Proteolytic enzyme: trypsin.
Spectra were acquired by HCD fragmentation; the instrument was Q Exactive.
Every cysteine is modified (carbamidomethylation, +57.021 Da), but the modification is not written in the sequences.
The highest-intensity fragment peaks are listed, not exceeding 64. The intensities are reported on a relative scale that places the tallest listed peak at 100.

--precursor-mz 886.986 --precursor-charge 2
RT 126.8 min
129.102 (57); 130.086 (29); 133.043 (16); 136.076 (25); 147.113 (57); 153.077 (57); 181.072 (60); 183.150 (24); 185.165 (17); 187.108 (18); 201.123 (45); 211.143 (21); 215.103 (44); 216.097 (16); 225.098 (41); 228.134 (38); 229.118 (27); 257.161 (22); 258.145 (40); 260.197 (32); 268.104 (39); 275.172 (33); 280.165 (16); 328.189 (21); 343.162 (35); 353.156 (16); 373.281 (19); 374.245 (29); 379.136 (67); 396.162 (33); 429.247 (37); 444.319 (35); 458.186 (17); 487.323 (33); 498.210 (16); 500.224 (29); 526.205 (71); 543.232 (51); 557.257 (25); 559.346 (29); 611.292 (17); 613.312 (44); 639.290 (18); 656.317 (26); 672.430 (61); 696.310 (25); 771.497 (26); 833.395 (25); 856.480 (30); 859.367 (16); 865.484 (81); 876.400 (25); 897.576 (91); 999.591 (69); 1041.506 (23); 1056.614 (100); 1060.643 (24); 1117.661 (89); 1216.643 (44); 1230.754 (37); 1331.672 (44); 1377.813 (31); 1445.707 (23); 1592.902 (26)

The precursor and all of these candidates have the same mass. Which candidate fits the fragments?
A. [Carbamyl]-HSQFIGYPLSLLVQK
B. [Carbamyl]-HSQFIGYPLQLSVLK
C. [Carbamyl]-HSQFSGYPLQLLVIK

Choice A ([Carbamyl]-HSQFIGYPLSLLVQK).

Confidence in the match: strong, 90%
Peak annotations: 129.102 y1-H2O | 130.086 y1-NH3 | 136.076 Imm-Y | 147.113 y1 | 153.077 a1 | 181.072 b1 | 183.150 int(PL-CO) | 201.123 int(LS) | 211.143 int(PL) | 216.097 int(SQ) | 228.134 int(VQ) | 257.161 y2-H2O | 258.145 y2-NH3 | 268.104 b2 | 275.172 y2 | 374.245 y3 | 379.136 b3-NH3 | 396.162 b3 | 487.323 y4 | 526.205 b4-NH3 | 543.232 b4 | 639.290 b5-NH3 | 656.317 b5 | 696.310 b6-NH3 | 859.367 b7-NH3 | 876.400 b7 | 897.576 y8 | 1060.643 y9 | 1117.661 y10 | 1230.754 y11 | 1377.813 y12 | 1592.902 y14